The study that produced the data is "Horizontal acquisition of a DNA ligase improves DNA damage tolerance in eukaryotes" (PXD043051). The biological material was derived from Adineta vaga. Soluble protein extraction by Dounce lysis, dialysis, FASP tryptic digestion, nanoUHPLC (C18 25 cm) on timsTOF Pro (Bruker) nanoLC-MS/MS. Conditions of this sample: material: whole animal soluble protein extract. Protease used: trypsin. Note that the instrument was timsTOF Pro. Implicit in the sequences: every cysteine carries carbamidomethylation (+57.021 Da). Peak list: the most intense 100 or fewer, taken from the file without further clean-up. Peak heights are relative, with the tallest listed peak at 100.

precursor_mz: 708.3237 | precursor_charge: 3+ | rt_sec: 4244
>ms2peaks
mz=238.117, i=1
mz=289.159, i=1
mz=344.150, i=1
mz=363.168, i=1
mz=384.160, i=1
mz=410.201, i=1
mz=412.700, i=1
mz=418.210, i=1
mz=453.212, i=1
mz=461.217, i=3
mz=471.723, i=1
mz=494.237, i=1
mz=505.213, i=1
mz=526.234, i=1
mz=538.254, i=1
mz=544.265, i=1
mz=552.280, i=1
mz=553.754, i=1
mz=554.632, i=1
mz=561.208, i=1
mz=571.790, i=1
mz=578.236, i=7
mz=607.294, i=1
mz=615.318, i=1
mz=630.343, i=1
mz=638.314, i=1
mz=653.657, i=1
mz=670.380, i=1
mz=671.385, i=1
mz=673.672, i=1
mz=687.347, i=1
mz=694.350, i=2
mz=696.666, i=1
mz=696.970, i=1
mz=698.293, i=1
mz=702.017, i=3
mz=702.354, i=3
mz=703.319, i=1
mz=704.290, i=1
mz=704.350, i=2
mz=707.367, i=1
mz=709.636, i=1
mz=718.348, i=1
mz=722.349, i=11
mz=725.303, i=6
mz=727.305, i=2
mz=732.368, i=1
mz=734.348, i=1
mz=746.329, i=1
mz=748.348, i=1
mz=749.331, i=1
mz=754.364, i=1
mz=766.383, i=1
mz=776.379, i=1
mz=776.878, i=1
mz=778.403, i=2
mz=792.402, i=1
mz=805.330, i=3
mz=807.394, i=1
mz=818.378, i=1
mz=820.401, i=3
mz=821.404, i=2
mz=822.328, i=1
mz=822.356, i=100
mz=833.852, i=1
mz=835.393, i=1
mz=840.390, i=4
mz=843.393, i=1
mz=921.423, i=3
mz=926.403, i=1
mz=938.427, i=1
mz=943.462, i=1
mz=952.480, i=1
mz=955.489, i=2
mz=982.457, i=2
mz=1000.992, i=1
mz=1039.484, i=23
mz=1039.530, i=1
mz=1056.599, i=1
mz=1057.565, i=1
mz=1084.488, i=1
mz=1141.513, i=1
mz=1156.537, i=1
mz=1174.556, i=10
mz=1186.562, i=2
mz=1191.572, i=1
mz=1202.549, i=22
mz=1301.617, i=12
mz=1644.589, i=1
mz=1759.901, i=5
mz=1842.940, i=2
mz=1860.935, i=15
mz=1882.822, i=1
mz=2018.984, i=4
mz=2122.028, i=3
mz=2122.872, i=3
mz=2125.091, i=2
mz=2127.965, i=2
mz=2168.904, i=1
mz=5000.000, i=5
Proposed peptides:
* DLDLHGAPYGYVPFCENR 0.90
Calculated monoisotopic mass: 2121.9578 Da; Error: -4.0 ppm; Explained intensity: 65%; Measured neutral mass: 2121.949 Da
Explained peaks:
289.16  y2
410.20  b8²⁺
461.22  y7²⁺
561.21  y4-NH3
578.24  y4
694.35  a7
722.35  b7
725.30  y5
805.33  y6-NH3
822.36  y6
921.42  y7
982.46  b9
1039.48  b10
1084.49  y8
1141.51  y9
1174.56  a11
1202.55  b11
1301.62  b12
Another precursor seems to contribute: NFTGFAELWEKEPEPTVK (3+, m/z 708.02): b3 363.17, y6 670.38, y15 1759.90, y16 1860.94